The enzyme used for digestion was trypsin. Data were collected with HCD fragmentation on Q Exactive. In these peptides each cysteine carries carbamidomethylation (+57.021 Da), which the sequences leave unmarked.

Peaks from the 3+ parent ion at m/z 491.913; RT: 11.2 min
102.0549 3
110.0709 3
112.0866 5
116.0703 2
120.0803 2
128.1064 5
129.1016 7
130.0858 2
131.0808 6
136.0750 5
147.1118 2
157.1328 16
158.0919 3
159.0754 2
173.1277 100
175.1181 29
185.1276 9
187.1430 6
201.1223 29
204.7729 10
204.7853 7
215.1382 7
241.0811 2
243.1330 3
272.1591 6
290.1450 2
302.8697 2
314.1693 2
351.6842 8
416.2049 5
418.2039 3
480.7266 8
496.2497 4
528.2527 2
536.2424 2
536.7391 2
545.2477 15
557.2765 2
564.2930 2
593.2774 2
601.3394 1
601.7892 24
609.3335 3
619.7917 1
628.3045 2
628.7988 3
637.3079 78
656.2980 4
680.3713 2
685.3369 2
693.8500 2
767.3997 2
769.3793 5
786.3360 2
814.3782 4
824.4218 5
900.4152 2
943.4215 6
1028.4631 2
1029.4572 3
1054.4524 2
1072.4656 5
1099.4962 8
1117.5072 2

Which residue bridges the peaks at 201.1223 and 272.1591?
The interval measures 71.0368 and matches alanine (A), residue mass 71.0371.

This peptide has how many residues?
12 residues in total.

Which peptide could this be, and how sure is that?
SLALEEEQRQDR
Chance of being right: 0.99

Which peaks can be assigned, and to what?
102.05 (imm(E)), 112.09 (imm(R-NH3)), 157.13 (internal LA-CO), 158.09 (y1-NH3), 173.13 (a2), 175.12 (y1), 185.13 (internal LA), 201.12 (b2), 215.14 (internal LE-CO), 243.13 (internal LE), 272.16 (b3), 290.15 (y2), 314.17 (internal ALE), 351.68 (y5^2), 416.20 (y6^2), 418.20 (y3), 480.73 (y7^2), 528.25 (internal QRQD), 536.24 (y8-H2O^2), 536.74 (y8-NH3^2), 545.25 (y8^2), 557.28 (y4-NH3), 593.28 (y9-NH3^2), 601.79 (y9^2), 628.30 (y10-H2O^2), 628.80 (y10-NH3^2), 637.31 (y10^2), 685.34 (y5-NH3), 693.85 (y11^2), 814.38 (y6-NH3), 943.42 (y7-NH3), 1072.47 (y8-NH3)

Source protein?
Protein-cysteine N-palmitoyltransferase HHAT-like protein (Hhatl, Q9D1G3), residues 488 to 499.